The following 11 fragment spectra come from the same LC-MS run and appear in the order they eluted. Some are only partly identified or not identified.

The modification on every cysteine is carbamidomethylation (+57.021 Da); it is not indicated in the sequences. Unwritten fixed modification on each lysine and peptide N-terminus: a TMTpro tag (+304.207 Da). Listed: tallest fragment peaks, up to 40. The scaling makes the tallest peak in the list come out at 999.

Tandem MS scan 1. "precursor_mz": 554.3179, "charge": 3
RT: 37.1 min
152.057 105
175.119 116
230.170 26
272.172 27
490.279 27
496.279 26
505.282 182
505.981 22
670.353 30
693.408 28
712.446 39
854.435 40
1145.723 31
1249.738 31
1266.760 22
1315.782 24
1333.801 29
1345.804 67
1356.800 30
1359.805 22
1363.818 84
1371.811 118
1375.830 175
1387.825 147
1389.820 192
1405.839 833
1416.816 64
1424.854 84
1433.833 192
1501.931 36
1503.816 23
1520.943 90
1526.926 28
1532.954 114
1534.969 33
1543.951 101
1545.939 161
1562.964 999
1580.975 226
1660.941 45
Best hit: no reliable match

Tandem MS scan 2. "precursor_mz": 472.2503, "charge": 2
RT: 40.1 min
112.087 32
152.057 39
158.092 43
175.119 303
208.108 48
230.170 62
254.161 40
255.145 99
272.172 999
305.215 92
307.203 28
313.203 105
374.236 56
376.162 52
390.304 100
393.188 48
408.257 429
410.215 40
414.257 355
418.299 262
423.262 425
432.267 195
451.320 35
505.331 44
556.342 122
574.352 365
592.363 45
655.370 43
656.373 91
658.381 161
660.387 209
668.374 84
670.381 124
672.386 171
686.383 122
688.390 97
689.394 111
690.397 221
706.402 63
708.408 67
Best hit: no confident match

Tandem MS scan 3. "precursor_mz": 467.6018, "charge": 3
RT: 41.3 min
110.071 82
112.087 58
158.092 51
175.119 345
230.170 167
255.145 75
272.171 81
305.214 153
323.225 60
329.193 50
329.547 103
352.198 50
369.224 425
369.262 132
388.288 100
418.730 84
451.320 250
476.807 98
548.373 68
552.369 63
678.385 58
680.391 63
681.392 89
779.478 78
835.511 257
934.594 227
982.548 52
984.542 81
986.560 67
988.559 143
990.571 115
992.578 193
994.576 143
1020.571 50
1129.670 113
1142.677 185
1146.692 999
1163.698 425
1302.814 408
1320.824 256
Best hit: KAPS[+79.9663]GPR, leaning, 80%
Identified fragments:
imm(R-NH3): 112.09
y1-NH3: 158.09
y1: 175.12
y2-NH3: 255.15
y2: 272.17
tag ion: 305.21
y3: 329.19
b1^2: 369.26

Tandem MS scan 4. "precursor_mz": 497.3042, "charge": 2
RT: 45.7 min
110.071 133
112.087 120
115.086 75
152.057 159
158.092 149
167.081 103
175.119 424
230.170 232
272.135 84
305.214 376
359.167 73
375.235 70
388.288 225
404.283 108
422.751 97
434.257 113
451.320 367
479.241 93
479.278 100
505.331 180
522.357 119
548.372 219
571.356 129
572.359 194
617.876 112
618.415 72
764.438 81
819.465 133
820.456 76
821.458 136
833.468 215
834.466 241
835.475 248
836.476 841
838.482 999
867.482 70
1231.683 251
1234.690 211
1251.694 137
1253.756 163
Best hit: unknown

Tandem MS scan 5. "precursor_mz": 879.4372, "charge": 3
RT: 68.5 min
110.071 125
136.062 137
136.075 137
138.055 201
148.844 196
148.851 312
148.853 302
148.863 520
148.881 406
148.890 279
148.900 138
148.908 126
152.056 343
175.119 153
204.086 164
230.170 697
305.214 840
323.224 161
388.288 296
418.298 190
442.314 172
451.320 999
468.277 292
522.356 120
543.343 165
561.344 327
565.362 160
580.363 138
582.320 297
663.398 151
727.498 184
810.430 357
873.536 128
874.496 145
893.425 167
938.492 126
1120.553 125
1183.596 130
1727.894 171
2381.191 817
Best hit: unidentified

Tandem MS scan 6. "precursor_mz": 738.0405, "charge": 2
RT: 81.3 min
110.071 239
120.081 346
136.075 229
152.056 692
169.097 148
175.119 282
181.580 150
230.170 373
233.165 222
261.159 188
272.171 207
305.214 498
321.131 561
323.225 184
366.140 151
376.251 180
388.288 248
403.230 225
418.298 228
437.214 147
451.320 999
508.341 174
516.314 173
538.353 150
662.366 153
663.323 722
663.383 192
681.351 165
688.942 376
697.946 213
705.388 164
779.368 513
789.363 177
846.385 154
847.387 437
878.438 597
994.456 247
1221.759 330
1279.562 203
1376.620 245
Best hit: none found

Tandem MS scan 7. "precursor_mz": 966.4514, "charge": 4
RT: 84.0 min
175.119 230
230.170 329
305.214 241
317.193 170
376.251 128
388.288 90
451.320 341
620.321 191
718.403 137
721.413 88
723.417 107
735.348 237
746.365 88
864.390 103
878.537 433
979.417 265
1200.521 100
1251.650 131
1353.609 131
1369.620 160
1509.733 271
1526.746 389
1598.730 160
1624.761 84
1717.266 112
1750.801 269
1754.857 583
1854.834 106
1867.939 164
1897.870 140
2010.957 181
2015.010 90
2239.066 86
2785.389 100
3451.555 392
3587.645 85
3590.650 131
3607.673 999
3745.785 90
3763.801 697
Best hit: no confident match

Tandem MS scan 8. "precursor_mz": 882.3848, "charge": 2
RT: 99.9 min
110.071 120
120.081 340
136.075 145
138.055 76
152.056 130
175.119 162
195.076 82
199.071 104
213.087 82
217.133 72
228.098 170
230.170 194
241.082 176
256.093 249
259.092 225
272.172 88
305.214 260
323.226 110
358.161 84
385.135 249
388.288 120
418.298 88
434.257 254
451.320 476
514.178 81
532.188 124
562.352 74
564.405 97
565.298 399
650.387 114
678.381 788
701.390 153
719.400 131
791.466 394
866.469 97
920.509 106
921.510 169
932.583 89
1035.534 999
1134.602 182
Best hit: not identified

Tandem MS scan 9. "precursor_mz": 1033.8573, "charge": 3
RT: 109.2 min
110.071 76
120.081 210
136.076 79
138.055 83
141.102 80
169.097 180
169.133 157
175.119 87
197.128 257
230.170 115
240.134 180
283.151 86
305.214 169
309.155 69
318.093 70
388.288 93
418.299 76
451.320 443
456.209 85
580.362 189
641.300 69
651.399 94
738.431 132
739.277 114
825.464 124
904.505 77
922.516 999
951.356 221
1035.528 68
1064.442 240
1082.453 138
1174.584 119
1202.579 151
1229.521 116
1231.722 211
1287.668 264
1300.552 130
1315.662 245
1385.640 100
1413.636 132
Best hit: unidentified

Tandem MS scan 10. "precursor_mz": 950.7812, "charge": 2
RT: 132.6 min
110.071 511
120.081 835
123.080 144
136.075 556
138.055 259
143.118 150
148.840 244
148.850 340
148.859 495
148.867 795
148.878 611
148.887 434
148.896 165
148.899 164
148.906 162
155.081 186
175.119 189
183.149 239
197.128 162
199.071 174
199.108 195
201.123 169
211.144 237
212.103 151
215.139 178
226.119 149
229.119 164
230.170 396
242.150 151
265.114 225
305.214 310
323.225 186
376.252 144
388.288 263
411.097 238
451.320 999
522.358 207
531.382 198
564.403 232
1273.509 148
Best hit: unknown

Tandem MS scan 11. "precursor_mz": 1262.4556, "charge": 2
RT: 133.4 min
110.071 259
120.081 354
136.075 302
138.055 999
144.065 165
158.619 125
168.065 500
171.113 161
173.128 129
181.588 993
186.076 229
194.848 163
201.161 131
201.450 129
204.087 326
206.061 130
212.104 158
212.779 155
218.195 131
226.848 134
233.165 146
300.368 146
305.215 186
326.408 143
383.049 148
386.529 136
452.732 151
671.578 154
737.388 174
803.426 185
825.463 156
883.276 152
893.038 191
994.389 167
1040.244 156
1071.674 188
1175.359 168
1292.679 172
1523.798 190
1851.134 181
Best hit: no reliable match

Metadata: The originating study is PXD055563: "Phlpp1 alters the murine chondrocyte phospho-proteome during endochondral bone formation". Material from Mus musculus was analysed. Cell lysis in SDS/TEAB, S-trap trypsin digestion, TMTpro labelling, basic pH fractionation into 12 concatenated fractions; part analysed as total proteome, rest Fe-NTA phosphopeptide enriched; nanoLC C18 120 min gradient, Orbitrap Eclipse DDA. Digestion protease: trypsin.